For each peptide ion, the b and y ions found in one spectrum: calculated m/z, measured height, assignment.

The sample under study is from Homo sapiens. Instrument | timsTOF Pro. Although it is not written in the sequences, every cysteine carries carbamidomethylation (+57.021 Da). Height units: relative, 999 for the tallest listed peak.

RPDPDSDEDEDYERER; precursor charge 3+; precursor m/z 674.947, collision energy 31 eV
230.635 627 y3^2
254.161 408 b2
369.188 792 b3
376.688 615 y5^2
434.201 414 y6^2
456.688 274 b8^2
460.263 353 y3
498.723 999 y7^2
556.236 305 y8^2
578.723 457 b10^2
581.268 341 b5
620.757 822 y9^2
636.237 591 b11^2
668.300 256 b6
678.271 134 y10^2
721.787 305 y11^2
752.369 292 y5
779.300 621 y12^2
783.327 292 b7
827.827 573 y13^2
867.396 61 y6
885.340 286 y14^2
912.369 134 b8
933.867 493 y15^2
1027.396 244 b9
1271.466 73 b11

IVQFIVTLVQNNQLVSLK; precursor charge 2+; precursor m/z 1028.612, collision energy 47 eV
341.218 937 b3
347.229 899 y3
446.297 749 y4
488.287 899 b4
559.381 612 y5
601.371 612 b5
700.439 837 b6
801.483 999 y7
801.487 575 b7
915.526 599 y8
1043.584 350 y9
1141.698 487 b10
1142.653 187 y10
1356.785 737 y12
1455.853 137 y13
1568.937 487 y14

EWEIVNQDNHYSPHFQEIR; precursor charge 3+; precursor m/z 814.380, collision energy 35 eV
288.203 319 y2
316.129 304 b2
415.219 599 y6^2
417.246 371 y3
445.172 595 b3
463.746 395 y7^2
507.262 262 y8^2
545.304 195 y4
558.256 590 b4
588.793 414 y9^2
657.323 314 y10^2
657.324 376 b5
692.373 319 y5
714.344 304 y11^2
771.367 243 b6
771.858 690 y12^2
829.432 166 y6
835.887 490 y13^2
875.384 290 b14^2
892.909 966 y14^2
926.484 676 y7
942.443 780 y15^2
948.919 243 b15^2
998.985 466 y16^2
1013.516 428 y8
1063.506 999 y17^2
1077.469 119 b17^2
1134.011 133 b18^2
1156.546 366 y18^2
1176.580 309 y9

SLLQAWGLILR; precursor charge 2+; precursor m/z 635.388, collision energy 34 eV
201.123 116 b2
314.207 143 b3
401.287 162 y3
442.266 111 b4
513.303 217 b5
514.371 518 y4
571.393 791 y5
699.382 375 b6
756.404 208 b7
757.472 999 y6
828.509 763 y7
956.568 629 y8
1069.652 97 y9

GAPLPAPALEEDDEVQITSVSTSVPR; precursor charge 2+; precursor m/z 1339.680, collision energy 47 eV
339.203 999 b4
371.240 541 y3
507.293 666 b6
559.320 593 y5
675.382 156 b8
832.452 333 y8
1174.643 229 y11
1402.754 645 y13

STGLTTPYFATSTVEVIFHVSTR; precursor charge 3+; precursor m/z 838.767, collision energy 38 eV
246.108 161 b3
359.193 377 b4
363.199 538 y3
460.240 496 b5
462.267 349 y4
479.777 251 y8^2
544.298 314 y9^2
561.288 622 b6
599.326 265 y5
658.341 272 b7
687.872 70 y12^2
738.396 280 y13^2
746.394 321 y6
773.915 307 y14^2
847.449 510 y15^2
859.478 552 y7
928.981 363 y16^2
958.547 398 y8
977.507 999 y17^2
1028.031 196 y18^2
1039.510 161 b10
1078.555 433 y19^2
1087.589 280 y9
1135.097 321 y20^2
1163.608 426 y21^2
1186.658 168 y10
1287.706 217 y11
1374.738 328 y12
1546.822 412 y14

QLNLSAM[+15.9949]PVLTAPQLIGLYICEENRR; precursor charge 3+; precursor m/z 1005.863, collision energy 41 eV
242.150 659 b2
356.193 248 b3
469.277 439 b4
556.309 482 b5
570.267 397 y8^2
627.346 559 b6
655.320 439 y10^2
703.348 248 y5
711.862 354 y11^2
768.404 390 y12^2
774.381 468 b7
863.379 432 y6
871.434 623 b8
880.959 319 y14^2
916.478 617 y15^2
967.002 255 y16^2
970.503 149 b9
976.463 149 y7
1023.544 326 y17^2
1073.078 290 y18^2
1121.604 999 y19^2
1184.634 177 b11
1195.122 361 y20^2
1230.641 517 y21^2
1255.672 163 b12
1274.156 418 y22^2
1330.699 149 y23^2
1387.720 241 y24^2
1444.262 383 y25^2

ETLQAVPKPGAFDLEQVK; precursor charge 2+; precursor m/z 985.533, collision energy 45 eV
231.098 749 b2
374.240 717 y3
472.240 662 b4
503.282 261 y4
543.277 999 b5
616.366 543 y5
642.346 782 b6
739.398 358 b7
878.462 445 y7
949.499 413 y8
1006.520 467 y9
1103.573 532 y10
1328.721 576 y12

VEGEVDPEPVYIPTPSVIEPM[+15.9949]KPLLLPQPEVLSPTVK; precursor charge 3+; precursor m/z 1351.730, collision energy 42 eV
286.140 619 b3
444.282 114 y4
514.251 428 b5
629.278 476 b6
654.382 752 y12^2
743.466 457 y7
855.373 438 b8
969.562 295 y9
1002.084 438 y18^2
1051.494 571 b10
1194.673 238 y11
1214.558 219 b11
1260.633 999 b23^2
1264.724 723 y23^2
1327.642 361 b12
1363.774 95 y25^2
1420.316 238 y26^2
1420.841 438 y13
1424.694 257 b13
1599.909 228 y29^2

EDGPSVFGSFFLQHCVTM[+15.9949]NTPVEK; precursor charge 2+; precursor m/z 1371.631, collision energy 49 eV
472.277 999 y4
585.251 349 b6
687.367 634 y6
732.320 824 b7
935.450 809 y8
1331.608 365 y11
1459.667 159 y12